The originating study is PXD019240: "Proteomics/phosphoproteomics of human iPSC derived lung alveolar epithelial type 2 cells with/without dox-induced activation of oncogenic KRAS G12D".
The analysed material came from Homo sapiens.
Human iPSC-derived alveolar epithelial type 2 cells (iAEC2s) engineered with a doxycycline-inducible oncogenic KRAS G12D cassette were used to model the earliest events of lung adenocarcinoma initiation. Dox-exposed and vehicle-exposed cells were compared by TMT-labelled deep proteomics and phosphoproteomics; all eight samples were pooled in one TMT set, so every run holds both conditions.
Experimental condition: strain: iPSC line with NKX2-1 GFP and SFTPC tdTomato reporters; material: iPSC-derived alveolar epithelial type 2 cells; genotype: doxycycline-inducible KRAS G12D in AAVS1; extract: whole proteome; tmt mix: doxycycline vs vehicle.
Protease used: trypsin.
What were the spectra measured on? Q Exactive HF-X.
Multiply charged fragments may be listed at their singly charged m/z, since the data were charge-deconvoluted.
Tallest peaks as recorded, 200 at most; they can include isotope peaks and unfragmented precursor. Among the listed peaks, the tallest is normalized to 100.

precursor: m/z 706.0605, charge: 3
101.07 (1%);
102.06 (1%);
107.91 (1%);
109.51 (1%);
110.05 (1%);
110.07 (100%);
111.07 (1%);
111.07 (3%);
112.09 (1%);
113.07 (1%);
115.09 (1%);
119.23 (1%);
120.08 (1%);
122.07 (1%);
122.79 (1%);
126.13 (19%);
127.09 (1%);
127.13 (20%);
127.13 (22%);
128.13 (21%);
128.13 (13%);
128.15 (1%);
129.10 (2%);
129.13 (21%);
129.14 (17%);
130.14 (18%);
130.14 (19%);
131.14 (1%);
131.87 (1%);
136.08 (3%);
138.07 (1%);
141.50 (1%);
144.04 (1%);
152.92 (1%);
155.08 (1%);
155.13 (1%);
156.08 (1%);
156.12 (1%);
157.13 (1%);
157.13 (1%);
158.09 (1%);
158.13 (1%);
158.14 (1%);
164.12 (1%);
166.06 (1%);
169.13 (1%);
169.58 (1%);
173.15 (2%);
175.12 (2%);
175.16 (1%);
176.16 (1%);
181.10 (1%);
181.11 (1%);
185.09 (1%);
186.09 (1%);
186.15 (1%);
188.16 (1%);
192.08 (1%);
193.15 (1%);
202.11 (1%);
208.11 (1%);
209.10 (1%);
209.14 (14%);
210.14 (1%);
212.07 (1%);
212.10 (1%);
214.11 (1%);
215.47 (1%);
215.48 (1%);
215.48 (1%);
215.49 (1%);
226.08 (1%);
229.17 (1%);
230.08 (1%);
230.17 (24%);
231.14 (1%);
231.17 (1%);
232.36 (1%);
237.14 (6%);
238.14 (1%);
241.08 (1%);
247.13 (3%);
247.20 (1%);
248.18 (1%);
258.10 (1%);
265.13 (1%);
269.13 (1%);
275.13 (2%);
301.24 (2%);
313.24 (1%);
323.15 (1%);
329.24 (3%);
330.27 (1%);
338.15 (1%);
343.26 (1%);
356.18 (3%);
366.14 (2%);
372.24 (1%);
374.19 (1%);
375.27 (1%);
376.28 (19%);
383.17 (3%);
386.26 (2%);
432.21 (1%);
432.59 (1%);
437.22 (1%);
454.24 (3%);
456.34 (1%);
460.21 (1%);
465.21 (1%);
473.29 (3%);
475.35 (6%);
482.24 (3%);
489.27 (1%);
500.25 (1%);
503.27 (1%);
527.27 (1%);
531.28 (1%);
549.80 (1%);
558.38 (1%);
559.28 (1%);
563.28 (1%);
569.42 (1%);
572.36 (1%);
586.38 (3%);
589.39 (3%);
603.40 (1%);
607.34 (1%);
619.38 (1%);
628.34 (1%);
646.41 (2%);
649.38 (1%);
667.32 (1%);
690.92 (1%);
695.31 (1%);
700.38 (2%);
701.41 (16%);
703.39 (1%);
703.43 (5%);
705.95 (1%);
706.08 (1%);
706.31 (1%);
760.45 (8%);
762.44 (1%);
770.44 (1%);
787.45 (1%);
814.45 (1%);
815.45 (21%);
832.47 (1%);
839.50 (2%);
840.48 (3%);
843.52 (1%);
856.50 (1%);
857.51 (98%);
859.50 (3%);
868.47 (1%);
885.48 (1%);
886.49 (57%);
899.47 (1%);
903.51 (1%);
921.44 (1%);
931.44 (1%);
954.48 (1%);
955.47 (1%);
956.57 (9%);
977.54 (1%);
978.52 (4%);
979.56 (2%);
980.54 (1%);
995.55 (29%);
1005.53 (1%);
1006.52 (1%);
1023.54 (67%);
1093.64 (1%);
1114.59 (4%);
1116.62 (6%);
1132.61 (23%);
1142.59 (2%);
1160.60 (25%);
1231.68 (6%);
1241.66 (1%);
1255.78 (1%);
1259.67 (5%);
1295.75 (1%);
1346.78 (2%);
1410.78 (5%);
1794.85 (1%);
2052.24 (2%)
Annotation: 110.07 [imm(H)], 111.07 [imm(H) 13C], 126.13 [reporter ion], 127.09 [internal-PG-28], 127.13 [reporter ion], 127.13 [reporter ion], 128.13 [reporter ion], 128.13 [reporter ion], 129.13 [reporter ion], 129.14 [reporter ion], 130.14 [reporter ion], 130.14 [reporter ion], 131.14 [reporter ion], 155.08 [internal-PG], 158.09 [internal-NA-28], 181.11 [internal-AH-28], 186.09 [internal-NA], 209.10 [internal-AH], 209.14 [internal-HV-28], 210.14 [internal-HV-28 13C], 212.10 [internal-PGG], 230.08 [internal-DN], 230.17 [cleaved tag], 231.17 [cleaved tag 13C], 237.14 [internal-HV], 238.14 [internal-HV 13C], 247.13 [internal-HH-28], 269.13 [internal-PGGG], 275.13 [internal-HH], 301.24 [a(1)], 323.15 [internal-NAH], 329.24 [b(1)], 374.19 [internal-HHV], 376.28 [y(1)], 383.17 [internal-PGGGN], 386.26 [b(2)], 460.21 [internal-NAHH], 473.29 [b(3)], 475.35 [y(2)], 482.24 [internal-PGGGNV], 503.27 [b(8)-18(2+)], 558.38 [a(4)], 572.36 [y(3)-17], 586.38 [b(4)], 589.39 [y(3)], 607.34 [y(10)-17(2+)], 646.41 [y(4)], 700.38 [precursor-17(3+)], 701.41 [b(5)], 703.43 [y(5)], 760.45 [y(6)], 787.45 [a(6)], 815.45 [b(6)], 840.48 [y(7)-17], 857.51 [y(7)], 868.47 [b(7)-18], 886.49 [b(7)], 956.57 [y(8)], 995.55 [a(8)], 1005.53 [b(8)-18], 1006.52 [b(8)-17], 1023.54 [b(8)], 1093.64 [y(9)], 1132.61 [a(9)], 1142.59 [b(9)-18], 1160.60 [b(9)], 1231.68 [a(10)], 1241.66 [b(10)-18], 1259.67 [b(10)]
First choice: [+229.1629]-VGSLDNAHHVPGGGNVK[+229.1629]
P(correct): 0.99
Modifications: a TMT 6/10/11-plex tag on the N-terminus and a TMT 6/10/11-plex tag on K17
Elemental formula: C86[13C]8H152N26[15N]2O27
Theoretical neutral mass: 2115.1591 Da
Error: +0.3 ppm
Cleavages seen: 16 of 16
From protein: Microtubule-associated protein 2 (MAP2, P11137)
Residues: 1740-1756